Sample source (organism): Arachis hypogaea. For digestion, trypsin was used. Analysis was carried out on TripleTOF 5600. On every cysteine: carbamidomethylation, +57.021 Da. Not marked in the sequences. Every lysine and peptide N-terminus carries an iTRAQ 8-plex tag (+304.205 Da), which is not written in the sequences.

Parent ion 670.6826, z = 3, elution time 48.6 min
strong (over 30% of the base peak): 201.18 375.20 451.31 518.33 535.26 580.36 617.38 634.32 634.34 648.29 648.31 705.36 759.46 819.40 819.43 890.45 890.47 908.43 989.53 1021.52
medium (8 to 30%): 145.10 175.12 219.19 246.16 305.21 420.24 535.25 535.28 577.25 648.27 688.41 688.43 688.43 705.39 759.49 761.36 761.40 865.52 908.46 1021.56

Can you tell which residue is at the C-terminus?
R, that is, arginine.

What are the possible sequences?
DDVANAVLFLASDEAR (very high)

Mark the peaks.
b6 (890.45), b2 (535.26), b4 (705.36), y6 (648.29), b5 (819.40), y9 (1021.52), b7 (989.53), y3 (375.20), b3 (634.34), y1 (175.12), y2 (246.16), y8 (908.46), y5 (577.25), b1 (420.24), y7 (761.36), intact tag (305.21)

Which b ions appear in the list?
b1, b2, b3, b4, b5, b6 and b7.

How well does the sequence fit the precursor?
The calculated m/z equals 670.6864; accordingly, the error equals -5.6 ppm.

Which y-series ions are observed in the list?
y1, y2, y3, y5, y6, y7, y8 and y9.

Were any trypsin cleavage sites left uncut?
The peptide contains none.